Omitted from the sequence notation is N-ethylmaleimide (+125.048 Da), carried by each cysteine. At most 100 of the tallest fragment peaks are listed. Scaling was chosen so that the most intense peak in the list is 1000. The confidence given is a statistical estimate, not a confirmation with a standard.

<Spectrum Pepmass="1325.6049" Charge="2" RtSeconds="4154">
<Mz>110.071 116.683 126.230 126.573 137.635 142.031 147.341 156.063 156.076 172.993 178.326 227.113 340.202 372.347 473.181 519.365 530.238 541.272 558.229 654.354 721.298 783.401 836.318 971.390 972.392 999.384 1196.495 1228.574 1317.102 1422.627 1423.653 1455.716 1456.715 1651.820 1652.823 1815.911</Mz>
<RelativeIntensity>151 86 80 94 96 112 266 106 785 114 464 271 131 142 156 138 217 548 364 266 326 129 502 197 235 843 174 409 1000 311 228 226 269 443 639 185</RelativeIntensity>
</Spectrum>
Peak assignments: {"y1 +H": 156.076, "y2 +A": 227.113, "y3 +L": 340.202, "y6 +GGS": 541.272, "y7 +I": 654.354, "y8 +E": 783.401, "y13": 1228.574, "y15 +NL": 1455.716, "y17 +PV": 1651.820, "b5": 558.229, "b6 +Y": 721.298, "b7 +D": 836.318, "b8 +Y": 999.384, "b12": 1422.627, "a5": 530.238, "a8": 971.390, "parent-NH3^2+": 1317.102, "immonium H": 110.071, "a8 iso1": 972.392, "y15 iso1": 1456.715, "y17 iso1": 1652.823}
Potential peptides:
1. AYEGHYDYPVNLGESATEIGGSLAH (prob. 0.99)
Precursor mass error: -1.2 ppm
Intensity explained: 77%
Measured neutral mass: 2649.195 Da

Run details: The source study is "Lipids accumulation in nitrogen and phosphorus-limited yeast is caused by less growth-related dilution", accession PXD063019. The study's record names Yarrowia lipolytica and Rhodotorula toruloides. Sample conditions: strain: IFO0880; material: cells; method: label-free data-dependent acquisition, Orbitrap Fusion Lumos. Proteolytic enzyme: trypsin. Ion dissociation was performed by HCD.